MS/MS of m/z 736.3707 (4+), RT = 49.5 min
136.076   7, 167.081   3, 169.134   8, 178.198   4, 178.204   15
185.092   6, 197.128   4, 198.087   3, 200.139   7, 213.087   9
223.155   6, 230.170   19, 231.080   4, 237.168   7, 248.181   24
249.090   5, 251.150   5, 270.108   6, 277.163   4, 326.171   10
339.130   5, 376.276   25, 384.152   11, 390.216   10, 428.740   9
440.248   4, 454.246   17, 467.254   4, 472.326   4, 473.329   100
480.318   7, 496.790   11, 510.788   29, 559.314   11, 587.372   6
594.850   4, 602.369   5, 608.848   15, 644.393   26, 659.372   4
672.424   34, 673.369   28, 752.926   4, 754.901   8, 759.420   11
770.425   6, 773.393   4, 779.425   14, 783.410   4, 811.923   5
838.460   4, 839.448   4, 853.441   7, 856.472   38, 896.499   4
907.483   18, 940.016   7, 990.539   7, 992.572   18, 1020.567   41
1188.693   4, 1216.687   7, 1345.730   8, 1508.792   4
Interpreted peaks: 376.276 [y1 +K(tmt)], 473.329 [y2 +P], 237.168 [y2²⁺], 587.372 [y3 +N], 644.393 [y4 +G], 759.420 [y5 +D], 856.472 [y6 +P], 428.740 [y6²⁺], 480.318 [b2 +(tmt)-HI], 779.425 [b5 +SPD], 390.216 [b5²⁺], 907.483 [b6 +Q], 454.246 [b6²⁺], 1020.567 [b7 +L], 510.788 [b7²⁺], 559.314 [b8²⁺ +P], 1216.687 [b9 +V], 608.848 [b9²⁺], 1345.730 [b10 +E], 673.369 [b10²⁺], 1508.792 [b11 +Y], 754.901 [b11²⁺], 783.410 [b12²⁺ +G], 811.923 [b13²⁺ +G], 838.460 [y6-H2O], 839.448 [y6-NH3], 853.441 [b14-H2O²⁺], 992.572 [a7], 1188.693 [a9], 167.081 [internal-SP-H2O], 169.134 [internal-PV-CO], 185.092 [internal-SP], 197.128 [internal-PV], 213.087 [internal-PD], 231.080 [internal-TM(ox)-H2O], 249.090 [internal-TM(ox)], 270.108 [internal-PDG], 326.171 [internal-PVE], 384.152 [internal-PDGN], 136.076 [immonium Y], 230.170 [tag ion]
Peptide candidates:
  (tmt)-HISPDQLPVEYGGTM(ox)TDPDGNPK(tmt) (very strong)
Molecular formula: C122[13C]8H202N30[15N]2O43S; Matched intensity: 77%; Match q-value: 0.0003; Source protein: SEC14-like protein 2 (Sec14l2, Q99J08); Taxon: Mus musculus

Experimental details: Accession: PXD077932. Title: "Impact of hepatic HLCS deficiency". Material from Mus musculus was analysed. Conditions of this sample: run type: fraction series; material: liver; genotype: Hlcs floxed; time: 24 h fasted; tmt mix: eGFP-injected control and iCre-injected Hlcs liver knockout; fraction: 15. Protease used: trypsin. Acquisition: HCD on Orbitrap Fusion Lumos.